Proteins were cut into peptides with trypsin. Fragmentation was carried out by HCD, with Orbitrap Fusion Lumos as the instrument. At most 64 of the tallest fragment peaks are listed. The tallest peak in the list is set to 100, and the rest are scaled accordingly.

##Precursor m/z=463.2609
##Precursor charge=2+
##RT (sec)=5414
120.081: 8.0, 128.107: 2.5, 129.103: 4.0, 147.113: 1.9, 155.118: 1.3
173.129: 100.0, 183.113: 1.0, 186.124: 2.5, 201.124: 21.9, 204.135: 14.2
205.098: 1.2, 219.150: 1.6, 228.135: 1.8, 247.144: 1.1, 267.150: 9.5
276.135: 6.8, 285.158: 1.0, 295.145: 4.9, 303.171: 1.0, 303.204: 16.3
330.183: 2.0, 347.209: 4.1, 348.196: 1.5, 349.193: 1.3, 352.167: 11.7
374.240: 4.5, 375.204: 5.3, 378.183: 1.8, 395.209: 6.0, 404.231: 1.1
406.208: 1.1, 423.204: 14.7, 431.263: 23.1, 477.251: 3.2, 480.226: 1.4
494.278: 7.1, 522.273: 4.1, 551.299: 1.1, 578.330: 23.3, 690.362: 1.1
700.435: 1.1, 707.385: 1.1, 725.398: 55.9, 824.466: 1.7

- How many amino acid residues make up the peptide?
  Number of residues: 9.

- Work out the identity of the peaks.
  120.081 imm(F), 129.103 y1-18, 147.113 y1, 173.129 a2, 183.113 b2-18, 186.124 y2-18, 201.124 b2, 204.135 y2, 205.098 int FG, 219.150 int VF-28, 228.135 int GAV, 247.144 int VF, 267.150 int FF-28, 276.135 int FGA, 285.158 int GAVG, 295.145 int FF, 303.204 y3, 330.183 b3-18, 348.196 b3, 352.167 int FFG, 374.240 y4, 375.204 int FGAV, 423.204 int FFGA, 431.263 y5, 477.251 b4-18, 578.330 y6, 725.398 y7, 824.466 y8

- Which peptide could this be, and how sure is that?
  1) TVFFGAVGK - 0.99